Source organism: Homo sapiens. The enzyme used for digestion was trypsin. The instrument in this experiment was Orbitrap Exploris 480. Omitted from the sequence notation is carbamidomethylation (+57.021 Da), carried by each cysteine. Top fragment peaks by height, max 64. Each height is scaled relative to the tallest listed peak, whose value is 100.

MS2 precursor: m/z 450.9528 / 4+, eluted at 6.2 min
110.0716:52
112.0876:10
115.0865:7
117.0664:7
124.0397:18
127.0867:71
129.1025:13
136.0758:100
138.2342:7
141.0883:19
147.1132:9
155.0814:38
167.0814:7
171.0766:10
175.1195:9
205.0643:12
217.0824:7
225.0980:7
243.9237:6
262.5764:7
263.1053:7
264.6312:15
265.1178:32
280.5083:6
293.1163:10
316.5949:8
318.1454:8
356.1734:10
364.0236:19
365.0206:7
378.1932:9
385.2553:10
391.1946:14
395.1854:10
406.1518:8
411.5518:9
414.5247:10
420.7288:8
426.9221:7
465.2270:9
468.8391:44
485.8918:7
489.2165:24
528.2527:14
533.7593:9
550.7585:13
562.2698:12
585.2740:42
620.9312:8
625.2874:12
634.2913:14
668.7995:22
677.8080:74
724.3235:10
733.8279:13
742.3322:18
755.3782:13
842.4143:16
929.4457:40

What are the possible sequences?
GPYESGSGHSSGLGHRES - high, 99%

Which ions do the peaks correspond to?
110.0716 is immonium H; 112.0876 is immonium R-NH3; 127.0867 is a_2+; 136.0758 is immonium Y; 155.0814 is b_2+; 217.0824 is y_2-H2O+; 225.0980 is int(HS); 264.6312 is y_4++; 265.1178 is int(YE-CO); 293.1163 is int(YE); 318.1454 is b_3+; 356.1734 is y_10+++; 378.1932 is y_7++; 391.1946 is y_3+; 465.2270 is y_9++; 528.2527 is y_4+; 533.7593 is y_10++; 562.2698 is y_11++; 585.2740 is y_5+; 625.2874 is y_13-H2O++; 634.2913 is y_13++; 668.7995 is y_14-H2O++; 677.8080 is y_14++; 733.8279 is y_15-NH3++; 742.3322 is y_15++; 755.3782 is y_7+; 842.4143 is y_8+; 929.4457 is y_9+

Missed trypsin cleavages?
1, on the C-terminal side of R16.

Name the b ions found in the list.
b2 and b3.

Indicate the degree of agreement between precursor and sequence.
The m/z should be 450.9529 in theory, so the error is -0.1 ppm.

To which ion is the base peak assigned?
The annotation at m/z 136.0758 is immonium Y, which stands for the immonium ion of tyrosine.